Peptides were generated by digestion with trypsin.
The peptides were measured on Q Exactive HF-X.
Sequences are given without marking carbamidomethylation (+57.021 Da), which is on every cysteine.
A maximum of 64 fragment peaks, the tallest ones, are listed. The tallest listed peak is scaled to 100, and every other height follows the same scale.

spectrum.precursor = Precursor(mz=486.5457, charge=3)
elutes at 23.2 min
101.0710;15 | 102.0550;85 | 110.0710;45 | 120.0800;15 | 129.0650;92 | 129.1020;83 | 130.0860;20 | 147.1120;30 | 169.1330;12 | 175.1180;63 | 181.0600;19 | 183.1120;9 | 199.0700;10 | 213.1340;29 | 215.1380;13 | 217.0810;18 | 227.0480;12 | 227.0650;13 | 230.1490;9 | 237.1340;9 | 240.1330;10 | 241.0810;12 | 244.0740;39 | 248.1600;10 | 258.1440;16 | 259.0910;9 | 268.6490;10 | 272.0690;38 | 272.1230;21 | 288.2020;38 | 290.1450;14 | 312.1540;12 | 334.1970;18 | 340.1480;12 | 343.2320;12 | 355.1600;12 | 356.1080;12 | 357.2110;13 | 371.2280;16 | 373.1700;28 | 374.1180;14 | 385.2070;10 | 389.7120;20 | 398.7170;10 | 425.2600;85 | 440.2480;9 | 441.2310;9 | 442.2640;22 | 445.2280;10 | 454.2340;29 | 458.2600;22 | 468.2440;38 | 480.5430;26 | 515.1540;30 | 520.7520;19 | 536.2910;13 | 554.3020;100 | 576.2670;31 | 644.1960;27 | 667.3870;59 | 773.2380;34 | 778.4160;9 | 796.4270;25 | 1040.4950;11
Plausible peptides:
  QCEDEELEHLR, 90%
Formula: C58H92N18O24S
Intensity explained: 57%
Backbone bonds with an ion: 7 of 10
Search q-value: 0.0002
Species: Homo sapiens
Precursor neutral mass: 1456.615 Da
Residues the ladder does not order: Q1-E3, D4-E5
Annotated peaks: a1+ = 101.0710 | immonium E = 102.0550 | immonium H = 110.0710 | y1+ = 175.1180 | y3++ = 213.1340 | EE-H2O internal = 241.0810 | EE internal = 259.0910 | y4-H2O++ = 268.6490 | b2-NH3+ = 272.0690 | y2+ = 288.2020 | y5++ = 334.1970 | EDE-H2O internal = 356.1080 | EDE internal = 374.1180 | y6-H2O++ = 389.7120 | y6++ = 398.7170 | y3+ = 425.2600 | y7-H2O++ = 454.2340 | p-H2O+++ = 480.5430 | b4-H2O+ = 515.1540 | y8++ = 520.7520 | y4-H2O+ = 536.2910 | y4+ = 554.3020 | y9-H2O++ = 576.2670 | b5-H2O+ = 644.1960 | y5+ = 667.3870 | b6-H2O+ = 773.2380 | y6-H2O+ = 778.4160 | y6+ = 796.4270 | y8+ = 1040.4950